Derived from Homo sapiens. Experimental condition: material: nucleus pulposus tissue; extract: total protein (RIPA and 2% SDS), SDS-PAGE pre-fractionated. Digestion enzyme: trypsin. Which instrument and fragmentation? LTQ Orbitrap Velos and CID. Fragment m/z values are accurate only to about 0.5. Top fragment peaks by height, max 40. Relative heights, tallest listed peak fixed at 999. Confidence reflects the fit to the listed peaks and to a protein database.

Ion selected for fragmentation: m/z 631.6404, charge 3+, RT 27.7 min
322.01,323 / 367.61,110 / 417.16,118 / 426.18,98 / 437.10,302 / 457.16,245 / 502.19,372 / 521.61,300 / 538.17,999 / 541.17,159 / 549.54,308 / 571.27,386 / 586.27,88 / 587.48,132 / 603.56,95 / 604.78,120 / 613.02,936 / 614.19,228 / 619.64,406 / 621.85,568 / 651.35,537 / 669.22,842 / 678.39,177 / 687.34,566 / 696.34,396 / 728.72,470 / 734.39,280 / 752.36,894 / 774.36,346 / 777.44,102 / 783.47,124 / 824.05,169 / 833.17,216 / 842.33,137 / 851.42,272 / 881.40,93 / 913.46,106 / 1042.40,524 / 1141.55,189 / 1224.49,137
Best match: IDVC[+71.0371]PENAEVTLTDFR (secure)
Mods: propionamide on C4
Elemental formula: C81H129N21O29S
Theoretical neutral mass: 1891.8986 Da
Measured neutral mass: 1891.899 Da
Residues whose order the peaks leave open: I1-D2, P5-N7, F15-R16
What each peak is: 322.01 -> y2 | 426.18 -> y7++ | 437.10 -> y3 | 457.16 -> b8++ | 502.19 -> b4 | 521.61 -> b9++ | 538.17 -> y4 | 571.27 -> b10++ | 613.02 -> b11-H2O++ | 621.85 -> b11++ | 651.35 -> y5 | 669.22 -> b12-H2O++ | 678.39 -> b12++ | 696.34 -> y12++ | 728.72 -> b13++ | 734.39 -> y6-H2O | 752.36 -> y6 | 777.44 -> b14-H2O++ | 783.47 -> y13++ | 824.05 -> y14-H2O++ | 833.17 -> y14++ | 842.33 -> b7 | 851.42 -> y7 | 881.40 -> y15-H2O++ | 913.46 -> b8 | 1042.40 -> b9 | 1141.55 -> b10 | 1224.49 -> b11-H2O